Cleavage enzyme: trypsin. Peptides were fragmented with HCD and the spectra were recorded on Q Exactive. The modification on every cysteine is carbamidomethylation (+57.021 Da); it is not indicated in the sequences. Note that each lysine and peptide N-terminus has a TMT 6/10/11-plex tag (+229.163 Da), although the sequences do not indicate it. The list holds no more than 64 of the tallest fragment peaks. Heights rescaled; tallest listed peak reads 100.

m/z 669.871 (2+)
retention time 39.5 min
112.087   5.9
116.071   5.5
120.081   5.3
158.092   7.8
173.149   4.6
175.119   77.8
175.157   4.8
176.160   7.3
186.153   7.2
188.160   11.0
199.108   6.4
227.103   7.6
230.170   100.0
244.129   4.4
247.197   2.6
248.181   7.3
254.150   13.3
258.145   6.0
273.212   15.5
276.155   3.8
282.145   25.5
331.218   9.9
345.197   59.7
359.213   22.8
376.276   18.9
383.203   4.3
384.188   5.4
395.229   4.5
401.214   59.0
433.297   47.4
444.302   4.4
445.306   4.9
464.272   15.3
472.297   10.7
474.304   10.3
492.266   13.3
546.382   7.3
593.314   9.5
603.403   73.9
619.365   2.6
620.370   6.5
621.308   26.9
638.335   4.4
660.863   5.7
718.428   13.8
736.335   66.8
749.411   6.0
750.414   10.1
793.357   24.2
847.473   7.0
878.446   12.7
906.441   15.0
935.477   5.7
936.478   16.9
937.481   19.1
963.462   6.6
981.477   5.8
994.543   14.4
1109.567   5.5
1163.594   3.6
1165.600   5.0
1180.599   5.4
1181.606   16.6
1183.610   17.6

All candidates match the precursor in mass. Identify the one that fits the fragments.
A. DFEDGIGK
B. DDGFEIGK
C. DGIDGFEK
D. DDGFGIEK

A
Matched ions (b and y): 14 for A, 8 for B, 4 for C and 4 for D.

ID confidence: 99%
Fragment annotation: whole tag at 230.170 | y4 at 603.403 | b4 at 736.335 | b1 at 345.197 | y2 at 433.297 | b3 at 621.308 | b5 at 793.357 | y1 at 376.276 | a2 at 464.272 | b6 at 906.441 | y7 at 994.543 | y5 at 718.428 | b2 at 492.266 | a6 at 878.446 | a3 at 593.314 | y3 at 546.382 | y6 at 847.473 | b7 at 963.462 | p-H2O 2+ at 660.863 | immonium F at 120.081